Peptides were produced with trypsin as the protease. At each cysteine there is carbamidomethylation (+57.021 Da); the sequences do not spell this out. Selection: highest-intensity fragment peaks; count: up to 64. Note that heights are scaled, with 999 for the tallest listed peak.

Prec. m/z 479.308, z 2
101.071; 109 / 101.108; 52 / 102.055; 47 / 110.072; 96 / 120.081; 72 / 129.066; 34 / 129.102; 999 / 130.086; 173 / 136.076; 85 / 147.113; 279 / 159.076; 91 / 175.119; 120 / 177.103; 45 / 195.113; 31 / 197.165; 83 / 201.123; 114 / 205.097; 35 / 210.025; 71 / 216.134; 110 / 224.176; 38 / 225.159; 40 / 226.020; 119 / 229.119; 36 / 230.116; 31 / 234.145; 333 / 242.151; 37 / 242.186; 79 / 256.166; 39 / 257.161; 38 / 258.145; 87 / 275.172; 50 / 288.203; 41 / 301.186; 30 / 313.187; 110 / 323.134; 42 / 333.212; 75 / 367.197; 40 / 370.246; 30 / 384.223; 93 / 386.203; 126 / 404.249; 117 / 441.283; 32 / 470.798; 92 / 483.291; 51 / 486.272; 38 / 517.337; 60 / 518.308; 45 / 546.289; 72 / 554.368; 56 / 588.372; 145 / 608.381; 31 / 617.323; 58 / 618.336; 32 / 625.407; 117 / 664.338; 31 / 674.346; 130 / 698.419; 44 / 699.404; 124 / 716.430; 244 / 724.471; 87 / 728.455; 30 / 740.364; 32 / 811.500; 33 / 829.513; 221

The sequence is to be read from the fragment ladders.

A precursor at m/z 479.308 with charge 2+ means a neutral mass of 956.601 Da.

y fragments, read from the C-terminus, starting with one water and one proton (19.018):
y1 147.113: +128.095 = K
y2 234.145: +87.032 = S
y3 333.212: +99.067 = V
y4 404.249: +71.037 = A
y5 517.337: +113.088 = L/I
y6 588.372: +71.035 = A
y7 716.430: +128.058 = Q
y8 829.513: +113.083 = L/I
Remaining mass between the last y ion and MH+: 128.10 = K

For the b series, read from the N-terminus and start from a proton (1.007):
b2 242.186: +241.179 = a gap that fits K + L/I (order open)
b3 370.246: +128.060 = Q
b4 441.283: +71.037 = A
b5 554.368: +113.085 = L/I
b6 625.407: +71.039 = A
b7 724.471: +99.064 = V
b8 811.500: +87.029 = S
What remains between the final b ion and the whole peptide (MH+, less water)? 128.10 = K

The peptide matched here is KLQAIAVSK; its mass is calculated as 956.602 Da. The ladders do not distinguish L from I.

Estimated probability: 0.99
Fragment annotation: 129.102: y(1)-H2O | 234.145: y(2) | 147.113: y(1) | 716.430: y(7) | 829.513: y(8) | 130.086: y(1)-NH3 | 588.372: y(6) | 699.404: y(7)-NH3 | 404.249: y(4) | 625.407: b(6) | 216.134: y(2)-H2O | 313.187: int LQA | 101.071: imm(Q) | 384.223: int QAIA | 470.798: p-NH3++ | 724.471: b(7) | 258.145: int AVS | 242.186: b(2) | 333.212: y(3) | 517.337: y(5) | 554.368: b(5) | 101.108: a(1) | 698.419: y(7)-H2O | 225.159: b(2)-NH3 | 256.166: int AIA | 224.176: b(2)-H2O | 242.151: int LQ | 811.500: b(8) | 441.283: b(4) | 608.381: b(6)-NH3 | 370.246: b(3)